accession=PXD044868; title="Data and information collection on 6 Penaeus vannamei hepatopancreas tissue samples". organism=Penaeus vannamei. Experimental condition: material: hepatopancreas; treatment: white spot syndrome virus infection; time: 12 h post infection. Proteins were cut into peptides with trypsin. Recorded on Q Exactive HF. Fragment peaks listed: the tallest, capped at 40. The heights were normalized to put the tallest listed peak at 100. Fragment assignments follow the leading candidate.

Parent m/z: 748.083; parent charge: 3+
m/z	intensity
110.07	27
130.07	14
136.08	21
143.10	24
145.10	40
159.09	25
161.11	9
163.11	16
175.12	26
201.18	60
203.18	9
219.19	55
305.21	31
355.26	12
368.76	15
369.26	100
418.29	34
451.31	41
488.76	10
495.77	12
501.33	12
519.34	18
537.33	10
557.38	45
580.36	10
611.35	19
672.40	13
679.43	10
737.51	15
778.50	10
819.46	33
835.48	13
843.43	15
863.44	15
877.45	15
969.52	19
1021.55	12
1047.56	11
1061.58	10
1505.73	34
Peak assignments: y1 +R 175.12; y5 557.38; y6 +D 672.40; y7 +Y 835.48; y8 +W 1021.55; y12 1505.73; b1 +[iTRAQ8plex]-K[iTRAQ8plex] 737.51; b1^2 369.26; b5^2 611.35; b8^2 +WYD 843.43; Y immonium 136.08; W immonium 159.09
Putative IDs:
  [iTRAQ8plex]-K[iTRAQ8plex]PEEEWYDVGIIR (firm, 99%)
Modified residues: an iTRAQ 8-plex tag on the N-terminus and an iTRAQ 8-plex tag on K1
Formula: C89[13C]14H160N24[15N]2O29
Share of listed intensity explained: 37%
Cleavages seen: 6 of 12
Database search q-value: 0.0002
Neutral mass: 2241.227 Da
Order taken from the database: P2-E5, V9-I12